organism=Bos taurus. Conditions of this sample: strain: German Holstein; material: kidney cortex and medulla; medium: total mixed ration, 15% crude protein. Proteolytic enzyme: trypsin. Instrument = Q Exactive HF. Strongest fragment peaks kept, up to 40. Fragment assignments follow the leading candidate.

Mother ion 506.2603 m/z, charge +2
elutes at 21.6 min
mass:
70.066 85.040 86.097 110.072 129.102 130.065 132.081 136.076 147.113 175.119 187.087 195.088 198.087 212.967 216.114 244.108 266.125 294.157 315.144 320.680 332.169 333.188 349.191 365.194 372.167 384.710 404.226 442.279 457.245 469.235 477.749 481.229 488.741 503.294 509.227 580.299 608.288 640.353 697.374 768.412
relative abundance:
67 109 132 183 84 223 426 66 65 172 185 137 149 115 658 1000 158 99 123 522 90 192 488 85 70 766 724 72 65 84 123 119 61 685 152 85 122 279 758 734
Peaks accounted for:
110.07: imm H
175.12: y1
195.09: internal GH
216.11: a2
244.11: b2
266.13: internal AGH
294.16: internal GHV
315.14: b3
320.68: y6++
333.19: y3
349.19: y7++
365.19: internal AGHV
372.17: b4
384.71: y8++
404.23: y4
469.24: y9-NH3++
477.75: y9++
481.23: a5
503.29: y5
509.23: b5
640.35: y6
697.37: y7
768.41: y8
ID: GWAGHVAGTR (very strong)
Modifications: none
Elemental formula: C44H66N16O12
Error: +1.4 ppm
Backbone bonds with an ion: 8 of 9
Species: Bos taurus
Observed mass: 1010.506 Da
Cleavage: one end was not made by the enzyme
Stretches of unproven order: G8-T9